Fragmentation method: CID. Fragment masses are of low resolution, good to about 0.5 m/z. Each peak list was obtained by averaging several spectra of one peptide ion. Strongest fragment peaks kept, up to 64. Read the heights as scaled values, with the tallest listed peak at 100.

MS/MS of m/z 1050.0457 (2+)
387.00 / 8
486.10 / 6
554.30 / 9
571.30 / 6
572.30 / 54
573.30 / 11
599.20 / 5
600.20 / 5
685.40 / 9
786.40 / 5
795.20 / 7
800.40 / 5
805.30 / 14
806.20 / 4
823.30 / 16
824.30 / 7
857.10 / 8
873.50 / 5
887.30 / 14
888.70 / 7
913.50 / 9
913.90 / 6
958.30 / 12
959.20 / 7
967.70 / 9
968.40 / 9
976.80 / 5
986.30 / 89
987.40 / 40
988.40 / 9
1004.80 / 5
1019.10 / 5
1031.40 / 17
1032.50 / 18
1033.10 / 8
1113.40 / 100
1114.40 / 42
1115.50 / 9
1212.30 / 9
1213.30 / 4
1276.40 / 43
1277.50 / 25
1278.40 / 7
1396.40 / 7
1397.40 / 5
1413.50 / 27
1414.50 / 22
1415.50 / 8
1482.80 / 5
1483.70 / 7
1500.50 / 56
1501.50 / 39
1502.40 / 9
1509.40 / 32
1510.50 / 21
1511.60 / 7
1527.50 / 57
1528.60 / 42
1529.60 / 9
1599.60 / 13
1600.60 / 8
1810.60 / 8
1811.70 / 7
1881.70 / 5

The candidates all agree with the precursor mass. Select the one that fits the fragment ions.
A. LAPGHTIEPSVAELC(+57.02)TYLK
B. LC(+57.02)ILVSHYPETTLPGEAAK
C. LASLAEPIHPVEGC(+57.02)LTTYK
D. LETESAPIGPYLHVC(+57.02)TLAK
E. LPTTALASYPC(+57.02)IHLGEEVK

It's B: LC(+57.02)ILVSHYPETTLPGEAAK. Totals of matched b and y ions: 3 for A, 21 for B, 3 for C, 2 for D and 2 for E.

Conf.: confident
Assigned peaks: b3 (387.00), a5 (571.30), y6 (572.30), y6 isotope (573.30), b5 (599.20), y7 (685.40), y8 (786.40), a7 (795.20), y15 2+ (800.40), b7-H2O (805.30), b7 (823.30), b7 isotope (824.30), y16 2+ (857.10), y9 (887.30), y17 2+ (913.50), a8 (958.30), b8-H2O (968.40), b18 2+ (976.80), b8 (986.30), b8 isotope (987.40), y11 (1113.40), y11 isotope (1114.40), b10 (1212.30), b10 isotope (1213.30), y12 (1276.40), y12 isotope (1277.50), y13 (1413.50), y14 (1500.50), y14 isotope (1501.50), b13 (1527.50), b13 isotope (1528.60), y15 (1599.60), y15 isotope (1600.60), b16 (1810.60), b16 isotope (1811.70), b17 (1881.70)